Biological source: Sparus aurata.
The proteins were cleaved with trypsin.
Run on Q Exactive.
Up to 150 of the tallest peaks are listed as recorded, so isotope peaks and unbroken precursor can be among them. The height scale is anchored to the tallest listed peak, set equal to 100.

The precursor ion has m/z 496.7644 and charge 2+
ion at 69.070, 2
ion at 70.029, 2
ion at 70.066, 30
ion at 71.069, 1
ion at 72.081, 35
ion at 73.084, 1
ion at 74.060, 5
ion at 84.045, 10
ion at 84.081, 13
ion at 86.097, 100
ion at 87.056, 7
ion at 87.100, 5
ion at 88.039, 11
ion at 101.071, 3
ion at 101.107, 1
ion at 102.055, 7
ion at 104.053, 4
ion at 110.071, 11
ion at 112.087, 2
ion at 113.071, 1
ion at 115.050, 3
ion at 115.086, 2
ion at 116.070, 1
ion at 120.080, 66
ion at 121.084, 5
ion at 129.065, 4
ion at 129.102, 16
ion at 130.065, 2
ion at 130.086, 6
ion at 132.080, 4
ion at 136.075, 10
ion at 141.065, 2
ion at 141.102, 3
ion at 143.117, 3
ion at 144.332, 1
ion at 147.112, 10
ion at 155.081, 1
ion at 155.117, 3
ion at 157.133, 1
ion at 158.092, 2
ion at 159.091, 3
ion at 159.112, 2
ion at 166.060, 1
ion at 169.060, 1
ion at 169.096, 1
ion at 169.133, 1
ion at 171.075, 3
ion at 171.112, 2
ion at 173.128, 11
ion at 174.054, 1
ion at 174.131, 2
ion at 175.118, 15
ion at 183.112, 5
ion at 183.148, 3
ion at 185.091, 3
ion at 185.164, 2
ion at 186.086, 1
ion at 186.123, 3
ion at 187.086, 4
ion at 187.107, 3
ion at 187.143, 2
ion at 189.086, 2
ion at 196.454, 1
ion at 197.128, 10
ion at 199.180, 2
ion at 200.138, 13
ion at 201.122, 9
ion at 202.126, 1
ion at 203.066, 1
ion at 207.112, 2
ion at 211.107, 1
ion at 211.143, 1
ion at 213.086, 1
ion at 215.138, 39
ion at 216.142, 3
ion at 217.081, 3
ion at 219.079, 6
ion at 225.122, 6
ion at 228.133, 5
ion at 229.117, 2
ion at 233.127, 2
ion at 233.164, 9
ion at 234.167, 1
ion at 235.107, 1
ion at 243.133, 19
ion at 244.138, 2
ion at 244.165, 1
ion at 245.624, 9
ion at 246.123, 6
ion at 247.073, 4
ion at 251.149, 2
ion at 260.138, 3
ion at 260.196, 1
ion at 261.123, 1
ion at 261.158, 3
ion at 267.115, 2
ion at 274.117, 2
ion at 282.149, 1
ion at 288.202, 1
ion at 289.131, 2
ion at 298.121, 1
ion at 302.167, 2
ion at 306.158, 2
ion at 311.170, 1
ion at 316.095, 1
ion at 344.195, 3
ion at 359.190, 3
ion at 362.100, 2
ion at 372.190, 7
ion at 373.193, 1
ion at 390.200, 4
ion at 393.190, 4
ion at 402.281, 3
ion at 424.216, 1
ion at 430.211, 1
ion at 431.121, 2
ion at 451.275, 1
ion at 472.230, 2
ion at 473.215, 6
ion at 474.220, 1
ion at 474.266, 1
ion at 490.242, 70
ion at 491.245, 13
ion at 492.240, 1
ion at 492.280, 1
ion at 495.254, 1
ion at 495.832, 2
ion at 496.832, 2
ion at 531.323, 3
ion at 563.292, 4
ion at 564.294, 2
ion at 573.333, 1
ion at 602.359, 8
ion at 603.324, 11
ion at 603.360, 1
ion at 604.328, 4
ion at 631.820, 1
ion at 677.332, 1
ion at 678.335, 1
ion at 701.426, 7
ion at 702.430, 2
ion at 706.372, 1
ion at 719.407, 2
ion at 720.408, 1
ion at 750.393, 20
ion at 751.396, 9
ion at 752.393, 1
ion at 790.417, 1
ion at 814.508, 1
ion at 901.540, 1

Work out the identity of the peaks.
175.118 = y(1); 306.158 = y(2); 393.190 = y(3); 490.242 = y(4); 245.624 = y(4)²⁺; 603.324 = y(5); 302.167 = y(5)²⁺; 750.393 = y(6); 243.133 = b(2); 390.200 = b(3); 158.092 = y(1)-NH3; 289.131 = y(2)-NH3; 472.230 = y(4)-H2O; 473.215 = y(4)-NH3; 225.122 = b(2)-H2O; 372.190 = b(3)-H2O; 102.055 = a(1); 215.138 = a(2); 183.148 = internal LP-CO; 185.091 = internal PS; 211.143 = internal LP; 219.079 = internal SM; 233.164 = internal LF-CO; 261.158 = internal LF; 70.066 = P immonium; 84.045 = E-H2O immonium; 86.097 = L/I immonium; 104.053 = M immonium; 112.087 = R-NH3 immonium; 120.080 = F immonium; 71.069 = P immonium iso1; 87.100 = L/I immonium iso1; 121.084 = F immonium iso1; 216.142 = a(2) iso1; 234.167 = internal LF-CO iso1; 244.138 = b(2) iso1; 373.193 = b(3)-H2O iso1; 474.220 = y(4)-NH3 iso1; 491.245 = y(4) iso1; 604.328 = y(5) iso1; 751.396 = y(6) iso1; 752.393 = y(6) iso2

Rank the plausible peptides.
ELFLPSMR, probability 99%

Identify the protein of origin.
Guanine nucleotide exchange factor MSS4 (RABIF, A0A671YF29), residues 48 to 55.